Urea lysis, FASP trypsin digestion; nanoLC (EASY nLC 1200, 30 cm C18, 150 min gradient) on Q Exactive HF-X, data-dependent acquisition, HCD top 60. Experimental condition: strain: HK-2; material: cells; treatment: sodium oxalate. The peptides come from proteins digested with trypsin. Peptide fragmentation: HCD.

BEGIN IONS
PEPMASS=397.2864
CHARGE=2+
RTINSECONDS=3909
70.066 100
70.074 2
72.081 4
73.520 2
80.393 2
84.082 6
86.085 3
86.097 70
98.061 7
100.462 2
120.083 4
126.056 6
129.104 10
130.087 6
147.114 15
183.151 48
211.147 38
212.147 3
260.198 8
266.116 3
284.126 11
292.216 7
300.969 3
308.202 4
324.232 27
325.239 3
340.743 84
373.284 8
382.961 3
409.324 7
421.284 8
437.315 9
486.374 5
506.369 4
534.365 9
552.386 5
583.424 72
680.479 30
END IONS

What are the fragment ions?
70.066 (imm(P)) | 84.082 (imm(K-17)) | 86.097 (imm(L/I)) | 129.104 (y1-18) | 130.087 (y1-17) | 147.114 (y1) | 183.151 (a2) | 211.147 (b2) | 260.198 (y2) | 292.216 (y5^2) | 308.202 (b3) | 324.232 (PLL internal) | 340.743 (y6^2) | 373.284 (y3) | 421.284 (b4) | 437.315 (PLLL internal) | 486.374 (y4) | 534.365 (b5) | 583.424 (y5) | 680.479 (y6)

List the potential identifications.
LPPLLLK [99%]

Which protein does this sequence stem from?
RNA cytidine acetyltransferase (NAT10, Q9H0A0), residues 691 to 697.

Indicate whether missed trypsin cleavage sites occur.
The peptide contains none.